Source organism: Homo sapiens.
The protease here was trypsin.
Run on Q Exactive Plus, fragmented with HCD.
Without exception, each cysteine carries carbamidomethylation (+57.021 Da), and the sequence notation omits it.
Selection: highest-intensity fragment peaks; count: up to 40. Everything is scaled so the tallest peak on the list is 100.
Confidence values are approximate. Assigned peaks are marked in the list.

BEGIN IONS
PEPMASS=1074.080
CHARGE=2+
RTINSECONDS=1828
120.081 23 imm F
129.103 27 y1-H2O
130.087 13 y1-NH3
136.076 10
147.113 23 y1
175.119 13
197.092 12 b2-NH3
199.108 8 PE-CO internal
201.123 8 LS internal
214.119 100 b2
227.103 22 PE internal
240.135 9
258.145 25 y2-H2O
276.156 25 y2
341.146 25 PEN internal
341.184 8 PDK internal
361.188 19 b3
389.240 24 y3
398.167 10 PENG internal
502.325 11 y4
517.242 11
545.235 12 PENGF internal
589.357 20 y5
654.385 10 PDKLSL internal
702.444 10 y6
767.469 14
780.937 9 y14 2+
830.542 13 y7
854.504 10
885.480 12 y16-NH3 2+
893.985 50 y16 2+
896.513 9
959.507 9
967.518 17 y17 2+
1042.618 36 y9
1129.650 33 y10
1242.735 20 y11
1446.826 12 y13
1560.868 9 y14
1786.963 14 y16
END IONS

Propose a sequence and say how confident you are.
* VNFPENGFLSPDKLSLLEK | 0.99